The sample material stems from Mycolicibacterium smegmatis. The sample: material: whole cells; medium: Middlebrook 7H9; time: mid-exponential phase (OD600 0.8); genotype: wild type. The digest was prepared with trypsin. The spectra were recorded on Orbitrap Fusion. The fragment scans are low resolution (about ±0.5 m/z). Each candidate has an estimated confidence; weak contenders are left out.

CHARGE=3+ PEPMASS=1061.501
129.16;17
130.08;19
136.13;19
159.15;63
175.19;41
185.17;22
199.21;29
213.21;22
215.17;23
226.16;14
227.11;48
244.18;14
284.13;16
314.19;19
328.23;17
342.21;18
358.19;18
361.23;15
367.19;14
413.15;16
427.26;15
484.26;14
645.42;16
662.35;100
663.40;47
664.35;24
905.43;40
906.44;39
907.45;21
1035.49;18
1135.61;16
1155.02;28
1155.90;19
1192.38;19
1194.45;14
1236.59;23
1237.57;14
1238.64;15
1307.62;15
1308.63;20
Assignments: y1 at 175.19 | y3 at 361.23 | y6 at 662.35 | y8 at 905.43 | y10 at 1135.61 | y11 at 1236.59 | y12 at 1307.62 | b2 at 227.11 | b3 at 358.19 | a2 at 199.21 | Y immonium at 136.13 | W immonium at 159.15 | y6 isotope at 663.40 | y11 isotope at 1237.57
Top candidate: LLMQAQTALGSYADPEWATTEGWPGFADR
Match confidence: 90%
Other candidates: none close
Modifications: none
Formula: C143H208N36O45S
Bonds covered: 9 of 28
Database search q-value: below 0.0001
Taxon: Mycolicibacterium smegmatis
Observed mass: 3181.481 Da